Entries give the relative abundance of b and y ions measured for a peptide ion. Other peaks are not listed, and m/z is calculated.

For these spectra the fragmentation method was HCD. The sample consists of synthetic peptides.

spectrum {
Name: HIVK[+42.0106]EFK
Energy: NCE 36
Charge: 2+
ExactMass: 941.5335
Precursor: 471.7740
147.113   55 [y_1+]
251.150   100 [b_2+]
260.666   6 [b_4++]
294.181   61 [y_2+]
350.219   28 [b_3+]
423.224   26 [y_3+]
520.324   40 [b_4+]
593.329   42 [y_4+]
649.367   36 [b_5+]
692.398   61 [y_5+]
796.435   3 [b_6+]
805.482   35 [y_6+]
}

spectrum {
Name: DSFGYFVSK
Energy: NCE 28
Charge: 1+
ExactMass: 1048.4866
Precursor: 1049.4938
147.113   7 [y_1+]
234.145   36 [y_2+]
333.213   66 [y_3+]
350.135   12 [b_3+]
407.156   60 [b_4+]
480.282   100 [y_4+]
570.219   86 [b_5+]
643.345   23 [y_5+]
700.366   39 [y_6+]
717.288   98 [b_6+]
816.356   40 [b_7+]
847.435   34 [y_7+]
903.388   9 [b_8+]
934.467   42 [y_8+]
}

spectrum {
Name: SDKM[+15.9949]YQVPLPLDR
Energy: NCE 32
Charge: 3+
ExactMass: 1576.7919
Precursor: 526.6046
175.119   17 [y_1+]
203.066   4 [b_2+]
250.645   10 [y_4++]
290.146   2 [y_2+]
321.134   3 [b_5++]
331.161   4 [b_3+]
355.713   7 [y_6++]
385.163   9 [b_6++]
403.230   2 [y_3+]
434.697   3 [b_7++]
478.197   3 [b_4+]
500.283   74 [y_4+]
613.367   7 [y_5+]
641.260   5 [b_5+]
710.420   100 [y_6+]
769.319   13 [b_6+]
809.488   4 [y_7+]
868.387   7 [b_7+]
}

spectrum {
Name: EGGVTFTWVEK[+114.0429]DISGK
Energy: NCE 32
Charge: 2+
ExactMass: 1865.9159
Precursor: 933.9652
147.113   8 [y_1+]
187.071   3 [b_2+]
204.134   19 [y_2+]
244.093   45 [b_3+]
291.166   43 [y_3+]
343.161   20 [b_4+]
404.250   22 [y_4+]
444.209   13 [b_5+]
519.277   30 [y_5+]
588.306   4 [y_9++]
591.277   8 [b_6+]
638.830   5 [y_10++]
692.325   6 [b_7+]
712.364   4 [y_11++]
761.415   49 [y_6+]
762.888   6 [y_12++]
878.404   5 [b_8+]
890.458   75 [y_7+]
989.526   87 [y_8+]
1175.605   92 [y_9+]
1276.653   100 [y_10+]
1423.722   51 [y_11+]
1524.769   43 [y_12+]
}